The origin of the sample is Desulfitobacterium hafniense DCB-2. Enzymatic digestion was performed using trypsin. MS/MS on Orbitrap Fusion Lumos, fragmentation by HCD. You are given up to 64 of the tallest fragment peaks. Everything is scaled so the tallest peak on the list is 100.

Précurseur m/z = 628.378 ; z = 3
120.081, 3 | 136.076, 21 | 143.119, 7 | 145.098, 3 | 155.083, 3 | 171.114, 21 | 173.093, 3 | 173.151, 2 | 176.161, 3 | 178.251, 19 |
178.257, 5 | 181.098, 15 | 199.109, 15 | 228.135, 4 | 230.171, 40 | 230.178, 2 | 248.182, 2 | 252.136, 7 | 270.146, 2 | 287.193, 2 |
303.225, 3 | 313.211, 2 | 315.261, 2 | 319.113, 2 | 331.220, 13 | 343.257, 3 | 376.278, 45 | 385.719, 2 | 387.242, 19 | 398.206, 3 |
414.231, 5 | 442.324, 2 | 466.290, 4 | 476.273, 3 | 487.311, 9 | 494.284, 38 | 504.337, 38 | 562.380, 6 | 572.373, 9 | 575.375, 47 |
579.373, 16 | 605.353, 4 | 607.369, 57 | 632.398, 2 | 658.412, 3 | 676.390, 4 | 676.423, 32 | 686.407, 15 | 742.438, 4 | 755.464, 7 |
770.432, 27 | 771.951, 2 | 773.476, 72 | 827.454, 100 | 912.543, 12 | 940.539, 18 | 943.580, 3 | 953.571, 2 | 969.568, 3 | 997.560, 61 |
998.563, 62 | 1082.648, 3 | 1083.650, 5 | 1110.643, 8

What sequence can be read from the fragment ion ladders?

In neutral form, the 3+ precursor at m/z 628.378 has a mass of 1882.112 Da.

y series (read from the C-terminus; start 19.018, water plus a proton):
y1 376.278: +357.260 = K(+229.16)
y2 504.337: +128.059 = Q
y3 575.375: +71.038 = A
y4 676.423: +101.048 = T
y5 773.476: +97.053 = P
y7 943.580: +170.104 = a gap that fits A + V, or G + L/I (order open)
Delta mass, final y ion to intact peptide (MH+): 939.54 = a gap, not read here

b series, read from the N-terminus, starting from a proton (1.007):
b1 331.220: +330.213 = T with the terminal +229.16
b2 494.284: +163.064 = Y
b3 607.369: +113.085 = L/I
b4 770.432: +163.063 = Y
b5 827.454: +57.022 = G
b6 940.539: +113.085 = L/I
b7 997.560: +57.021 = G
b8 1110.643: +113.083 = L/I

The peptide comes out as [TMT6plex]-TYIYGIGLPTAQK[TMT6plex], calculated mass 1882.097 Da. Telling L from I takes more than these masses.

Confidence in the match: very strong
Interpreted peaks: y1 376.278, y2 504.337, y3 575.375, y4 676.423, y5 773.476, y5^2 387.242, y7 943.580, b1 331.220, b2 494.284, b3 607.369, b4 770.432, b5 827.454, b6 940.539, b7 997.560, b8 1110.643, y2-NH3 487.311, y4-H2O 658.412, y5-H2O 755.464, b2-H2O 476.273, a1 303.225, a2 466.290, a3 579.373, a4 742.438, a6 912.543, a7 969.568, a8 1082.648, int(GI-CO) 143.119, int(TA-CO) 145.098, int(TA-H2O) 155.083, int(GI) 171.114, int(TA) 173.093, int(PT-H2O) 181.098, int(PT) 199.109, int(GIG) 228.135, int(PTA-H2O) 252.136, int(PTA) 270.146, int(PTAQ) 398.206, immonium Y 136.076, cleaved tag 230.171, b7 13C 998.563